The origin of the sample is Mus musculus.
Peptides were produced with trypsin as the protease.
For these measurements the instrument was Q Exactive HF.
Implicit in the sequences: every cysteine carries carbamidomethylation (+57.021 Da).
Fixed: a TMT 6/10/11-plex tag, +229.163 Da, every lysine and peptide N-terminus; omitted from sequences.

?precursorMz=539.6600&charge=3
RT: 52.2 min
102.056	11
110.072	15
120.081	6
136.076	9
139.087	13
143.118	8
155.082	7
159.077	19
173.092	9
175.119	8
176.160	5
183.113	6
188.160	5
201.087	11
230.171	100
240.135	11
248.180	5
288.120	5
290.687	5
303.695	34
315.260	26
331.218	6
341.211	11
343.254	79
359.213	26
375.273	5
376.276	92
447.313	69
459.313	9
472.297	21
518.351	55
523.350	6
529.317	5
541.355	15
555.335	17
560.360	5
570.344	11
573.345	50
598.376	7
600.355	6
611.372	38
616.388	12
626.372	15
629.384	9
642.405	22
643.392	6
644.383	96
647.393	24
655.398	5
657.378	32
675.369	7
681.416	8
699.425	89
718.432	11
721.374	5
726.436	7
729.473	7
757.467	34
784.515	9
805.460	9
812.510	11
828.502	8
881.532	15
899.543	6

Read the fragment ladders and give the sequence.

Precursor m/z 539.6600 at 3+ works out to 1615.958 Da neutral mass.

We read the y series from the C-terminus, starting from water plus a proton (19.018):
y1 376.276: +357.258 = K(+229.16)
y2 447.313: +71.037 = A
y3 518.351: +71.038 = A
y4 647.393: +129.042 = E
y5 718.432: +71.039 = A
y6 805.460: +87.028 = S
Remaining mass between the last y ion and MH+: 811.51 = an unread stretch

b series, read from the N-terminus, starting from a proton (1.007):
b1 343.254: +342.247 = L/I with the terminal +229.16
b3 541.355: +198.101 = a gap that may be P + T (this step gives no order)
b4 642.405: +101.050 = T
b5 699.425: +57.020 = G
b6 812.510: +113.085 = L/I
b7 899.543: +87.033 = S

So far the sequence reads L[198.101]TGLSAEAAK, with masses in place of the unread parts. Mass does not tell L from I, so L stands for either.

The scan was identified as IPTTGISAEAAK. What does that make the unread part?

198.101: PT, 198.100 by calculation
Calculated mass 1615.955 Da; observed 1615.958 Da.

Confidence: 99%
Peak annotations: 102.056 (E immonium); 159.077 (internal TG); 173.092 (internal AE-CO); 201.087 (internal AE); 230.171 (cleaved tag); 288.120 (internal SAE); 315.260 (a1); 343.254 (b1); 376.276 (y1); 447.313 (y2); 518.351 (y3); 523.350 (b3-H2O); 541.355 (b3); 629.384 (y4-H2O); 642.405 (b4); 647.393 (y4); 681.416 (b5-H2O); 699.425 (b5); 718.432 (y5); 784.515 (a6); 805.460 (y6); 812.510 (b6); 881.532 (b7-H2O); 899.543 (b7)